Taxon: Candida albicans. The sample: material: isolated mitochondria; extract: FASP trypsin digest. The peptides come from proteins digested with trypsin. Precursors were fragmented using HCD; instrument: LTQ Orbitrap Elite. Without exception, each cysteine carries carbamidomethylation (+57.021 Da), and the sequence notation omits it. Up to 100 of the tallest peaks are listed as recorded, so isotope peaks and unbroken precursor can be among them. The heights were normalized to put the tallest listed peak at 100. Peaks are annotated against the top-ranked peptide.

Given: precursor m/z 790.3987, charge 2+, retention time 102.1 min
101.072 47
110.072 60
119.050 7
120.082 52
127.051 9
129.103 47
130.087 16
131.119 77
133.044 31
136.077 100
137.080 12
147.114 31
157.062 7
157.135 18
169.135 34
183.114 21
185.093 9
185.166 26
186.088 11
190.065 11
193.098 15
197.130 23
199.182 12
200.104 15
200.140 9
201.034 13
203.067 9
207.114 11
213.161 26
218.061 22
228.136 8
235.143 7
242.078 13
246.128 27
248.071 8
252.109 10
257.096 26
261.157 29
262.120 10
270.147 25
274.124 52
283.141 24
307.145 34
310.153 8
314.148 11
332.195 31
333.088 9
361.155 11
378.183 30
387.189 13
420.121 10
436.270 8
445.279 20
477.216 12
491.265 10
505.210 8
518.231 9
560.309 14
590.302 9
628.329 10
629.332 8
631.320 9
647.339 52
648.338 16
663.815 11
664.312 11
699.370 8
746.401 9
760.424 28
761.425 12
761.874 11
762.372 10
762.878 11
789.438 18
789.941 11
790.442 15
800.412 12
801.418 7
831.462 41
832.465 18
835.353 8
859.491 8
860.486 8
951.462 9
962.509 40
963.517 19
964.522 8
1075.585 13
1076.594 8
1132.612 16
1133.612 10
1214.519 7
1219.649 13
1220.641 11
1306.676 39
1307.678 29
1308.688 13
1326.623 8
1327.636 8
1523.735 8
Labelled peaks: y1-H2O = 129.103, y1-NH3 = 130.087, C(cam) immonium = 133.044, y1 = 147.114, a2 = 246.128, y2 = 261.157, b2 = 274.124, y3 = 332.195, b3 = 361.155, AISD internal = 387.189, y4 = 445.279, a5 = 477.216, b5 = 505.210, y5 = 560.309, y6 = 647.339, y6 isotope = 648.338, y7 = 760.424, y7 isotope = 761.425, y8 = 831.462, y8 isotope = 832.465, y9 = 962.509, y9 isotope = 963.517, y9 2nd isotope = 964.522, y10 = 1075.585, y10 isotope = 1076.594, y11 = 1132.612, y11 isotope = 1133.612, y12 = 1219.649, y12 isotope = 1220.641, y13 = 1306.676, y13 isotope = 1307.678, y13 2nd isotope = 1308.688
Proposed peptide: LCSSGLMAISDIANK
Confidence: 99%
Modified residues: only the fixed ones
Chemical formula: C65H114N18O23S2
Calculated mass: 1578.7746 Da
Precursor error: +5.2 ppm
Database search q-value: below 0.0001
Organism: Candida albicans
Neutral mass: 1578.783 Da
Stretches of unproven order: L1-C2